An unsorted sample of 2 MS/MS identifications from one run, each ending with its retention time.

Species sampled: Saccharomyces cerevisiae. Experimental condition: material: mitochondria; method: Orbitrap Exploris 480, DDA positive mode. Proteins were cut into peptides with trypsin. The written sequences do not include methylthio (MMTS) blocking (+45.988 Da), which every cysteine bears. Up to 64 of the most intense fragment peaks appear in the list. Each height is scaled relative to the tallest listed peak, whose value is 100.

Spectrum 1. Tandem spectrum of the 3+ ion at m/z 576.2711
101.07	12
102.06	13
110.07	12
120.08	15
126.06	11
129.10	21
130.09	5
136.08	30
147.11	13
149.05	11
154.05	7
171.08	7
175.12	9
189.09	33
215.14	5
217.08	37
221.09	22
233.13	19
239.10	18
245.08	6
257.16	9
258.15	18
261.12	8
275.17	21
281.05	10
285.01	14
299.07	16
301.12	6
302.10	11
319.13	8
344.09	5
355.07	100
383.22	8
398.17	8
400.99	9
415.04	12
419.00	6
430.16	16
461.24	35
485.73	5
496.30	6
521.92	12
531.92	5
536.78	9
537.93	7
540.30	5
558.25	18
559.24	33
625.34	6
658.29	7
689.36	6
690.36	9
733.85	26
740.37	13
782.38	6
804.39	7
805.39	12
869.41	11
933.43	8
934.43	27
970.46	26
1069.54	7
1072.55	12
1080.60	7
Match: YPPGDQVTEDELHAR [confident]
Marked peaks: y1 at 175.12 | y3 at 383.22 | y4 at 496.30 | y5 at 625.34 | y6 at 740.37 | y7 at 869.41 | y8 at 970.46 | y8 2+ at 485.73 | y9 at 1069.54 | y13 2+ at 733.85 | y14 2+ at 782.38 | y14 3+ at 521.92 | b2 at 261.12 | b6 at 658.29 | a2 at 233.13 | int(GDQ) at 301.12 | int(PGDQ) at 398.17 | imm(Q) at 101.07 | imm(E) at 102.06 | imm(H) at 110.07 | imm(Y) at 136.08
Retention time: 26.4 min

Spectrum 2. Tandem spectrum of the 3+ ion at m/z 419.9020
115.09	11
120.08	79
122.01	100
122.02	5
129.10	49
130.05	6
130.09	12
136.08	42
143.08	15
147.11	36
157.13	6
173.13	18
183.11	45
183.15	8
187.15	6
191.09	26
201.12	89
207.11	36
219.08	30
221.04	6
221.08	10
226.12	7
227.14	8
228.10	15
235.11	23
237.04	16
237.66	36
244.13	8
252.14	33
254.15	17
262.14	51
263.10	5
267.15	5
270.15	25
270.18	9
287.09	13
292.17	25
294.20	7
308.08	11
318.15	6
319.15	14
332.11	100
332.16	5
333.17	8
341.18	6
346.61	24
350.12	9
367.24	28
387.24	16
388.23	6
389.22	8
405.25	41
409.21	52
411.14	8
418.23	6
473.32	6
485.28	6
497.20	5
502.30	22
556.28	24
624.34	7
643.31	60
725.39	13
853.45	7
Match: YKIPLSFFDK [confident]
Marked peaks: y1 at 147.11 | y2 at 262.14 | y3 at 409.21 | y4 at 556.28 | y5 at 643.31 | y7 at 853.45 | b2 at 292.17 | b3 at 405.25 | b4 at 502.30 | y1-H2O at 129.10 | y1-NH3 at 130.09 | y2-H2O at 244.13 | b3-H2O at 387.24 | b4-NH3 at 485.28 | int(SFFD) at 497.20 | imm(F) at 120.08 | imm(Y) at 136.08
Retention time: 59.1 min